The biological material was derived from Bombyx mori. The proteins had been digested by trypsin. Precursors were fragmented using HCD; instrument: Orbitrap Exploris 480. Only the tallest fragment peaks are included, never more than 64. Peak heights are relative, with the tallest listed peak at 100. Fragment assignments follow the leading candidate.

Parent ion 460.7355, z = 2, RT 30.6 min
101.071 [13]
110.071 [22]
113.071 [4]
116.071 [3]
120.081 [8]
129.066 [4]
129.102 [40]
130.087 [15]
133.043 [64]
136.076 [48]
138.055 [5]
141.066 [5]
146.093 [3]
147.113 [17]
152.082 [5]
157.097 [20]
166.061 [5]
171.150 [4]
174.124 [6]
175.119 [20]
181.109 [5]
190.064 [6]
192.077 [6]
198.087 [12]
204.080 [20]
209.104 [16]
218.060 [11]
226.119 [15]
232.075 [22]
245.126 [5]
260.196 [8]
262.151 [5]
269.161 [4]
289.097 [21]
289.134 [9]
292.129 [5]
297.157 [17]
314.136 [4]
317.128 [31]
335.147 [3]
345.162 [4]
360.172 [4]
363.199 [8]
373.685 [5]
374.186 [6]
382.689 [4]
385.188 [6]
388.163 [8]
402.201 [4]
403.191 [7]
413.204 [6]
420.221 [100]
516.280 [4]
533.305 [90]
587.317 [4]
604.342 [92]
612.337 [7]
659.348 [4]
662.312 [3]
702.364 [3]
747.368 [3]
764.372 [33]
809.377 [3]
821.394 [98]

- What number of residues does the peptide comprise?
  Peptide length = 9 residues.

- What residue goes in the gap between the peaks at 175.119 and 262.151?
  Gap of 87.032 observed, consistent with residue mass 87.032 for serine (S).

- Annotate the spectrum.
  y1 +R = 175.119 | y2 +S = 262.151 | y3 +T = 363.199 | y4 +G = 420.221 | y5 +I = 533.305 | y6 +A = 604.342 | y7 +C(+57.02) = 764.372 | y7²⁺ = 382.689 | y8 +G = 821.394 | b2 +VG = 157.097 | b3 +C(+57.02) = 317.128 | b4 +A = 388.163 | y2-NH3 = 245.126 | y4-NH3 = 403.191 | y5-NH3 = 516.280 | y6-NH3 = 587.317 | y7-H2O²⁺ = 373.685 | a2 = 129.102 | a3 = 289.134 | a4 = 360.172 | int. GC(+57.02)-CO = 190.064 | int. C(+57.02)A-CO = 204.080 | int. GC(+57.02) = 218.060 | int. C(+57.02)A = 232.075 | int. GC(+57.02)A = 289.097 | int. C(+57.02)AI = 345.162 | Imm-C(cam) = 133.043

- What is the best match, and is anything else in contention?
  {"VGC(+57.02)AIGTSR": 0.99}

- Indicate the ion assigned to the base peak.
  The peak at m/z 420.221 is assigned to y4, which represents the last 4 residues (GTSR), charge 1+.

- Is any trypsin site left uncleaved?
  There are none.

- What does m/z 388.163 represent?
  m/z: 388.163 | Ion: b4 | Description: the first 4 residues (VGCA), charge 1+